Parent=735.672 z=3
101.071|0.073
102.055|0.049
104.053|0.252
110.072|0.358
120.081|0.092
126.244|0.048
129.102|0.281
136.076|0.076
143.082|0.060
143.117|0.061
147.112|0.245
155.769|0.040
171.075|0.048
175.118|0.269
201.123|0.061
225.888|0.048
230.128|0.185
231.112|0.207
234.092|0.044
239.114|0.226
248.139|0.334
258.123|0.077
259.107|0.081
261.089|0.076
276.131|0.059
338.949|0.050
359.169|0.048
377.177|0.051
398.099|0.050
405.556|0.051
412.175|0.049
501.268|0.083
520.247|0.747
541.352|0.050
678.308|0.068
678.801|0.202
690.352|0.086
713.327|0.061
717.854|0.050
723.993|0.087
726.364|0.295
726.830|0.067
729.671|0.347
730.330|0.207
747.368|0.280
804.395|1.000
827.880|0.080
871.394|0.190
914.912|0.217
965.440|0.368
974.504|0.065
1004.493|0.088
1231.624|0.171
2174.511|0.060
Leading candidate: QFTSSSSMKGSCGIGGGIGGGSSR
Estimated confidence: probable
Also possible: none close
Molecular formula: C87H145N29O34S2; Calculated monoisotopic mass: 2203.9950 Da; Bonds covered: 10 of 23; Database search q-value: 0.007; Observed mass: 2203.994 Da
Identified fragments: 101.071 a1, 104.053 Imm-M, 120.081 Imm-F, 175.118 y1, 248.139 a2, 258.123 b2-H2O, 259.107 b2-NH3, 276.131 b2, 359.169 b3-H2O, 377.177 b3, 520.247 y6, 690.352 y8, 729.671 p-H2O 3+, 747.368 y9, 804.395 y10, 827.880 y19 2+, 871.394 y20 2+, 914.912 y21 2+, 965.440 y22 2+, 974.504 y12

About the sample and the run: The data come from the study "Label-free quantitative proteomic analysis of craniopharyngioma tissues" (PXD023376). Material from Homo sapiens was analysed. Frozen tumor tissue digested with trypsin; label-free nanoLC-MS/MS on Ultimate 3000 RSLC with EASY-Spray C18 50 cm column coupled to Q Exactive Plus, data-dependent top-15 HCD acquisition. Experimental condition: material: tumor tissue; clinical group: adamantinomatous craniopharyngioma. Digestion enzyme: trypsin. Peptides were fragmented with HCD and the spectra were recorded on Q Exactive Plus.